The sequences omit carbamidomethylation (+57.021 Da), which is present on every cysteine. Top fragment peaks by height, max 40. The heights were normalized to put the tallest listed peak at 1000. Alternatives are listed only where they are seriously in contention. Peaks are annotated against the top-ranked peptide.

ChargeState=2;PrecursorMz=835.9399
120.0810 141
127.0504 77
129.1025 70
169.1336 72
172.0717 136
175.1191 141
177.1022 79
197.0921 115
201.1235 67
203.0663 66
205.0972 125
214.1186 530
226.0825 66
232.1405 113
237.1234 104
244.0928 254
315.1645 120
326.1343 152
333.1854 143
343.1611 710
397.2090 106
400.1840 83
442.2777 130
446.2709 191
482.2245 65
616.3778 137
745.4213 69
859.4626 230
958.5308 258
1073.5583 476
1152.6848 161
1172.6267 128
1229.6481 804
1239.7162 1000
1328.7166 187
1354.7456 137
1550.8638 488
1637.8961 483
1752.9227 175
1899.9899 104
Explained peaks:
1229.6481  y12
343.1611  b3
214.1186  b2
1073.5583  y10
958.5308  y9
244.0928  int. NE
859.4626  y8
446.2709  y4
1328.7166  y13
326.1343  b3-NH3
333.1854  y3
175.1191  y1
616.3778  y6
1172.6267  y11
315.1645  a3
197.0921  b2-NH3
232.1405  y2
400.1840  int. NEVG
745.4213  y7
226.0825  int. NE-H2O
482.2245  b5-NH3
Top hit: VNEVGVDVNEAVLTGR 99%
Mods: none; Calculated mass: 1669.8635 Da; Precursor mass error: +1.0 ppm; Matched intensity: 57%; Bond coverage: 13 of 15; Precursor neutral mass: 1669.865 Da; Order taken from the database: V1-N2, A11-V12

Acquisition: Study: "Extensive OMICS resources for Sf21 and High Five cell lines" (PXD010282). The study covers Spodoptera frugiperda and Trichoplusia ni. Conditions of this sample: strain: Sf21; material: cells; extract: tryptic peptides, high pH reversed-phase prefractionated; method: MaxQuant Andromeda peak list, HCD FTMS. Digested with trypsin. Fragment peaks have been charge-reduced to 1+ wherever their charge could be determined.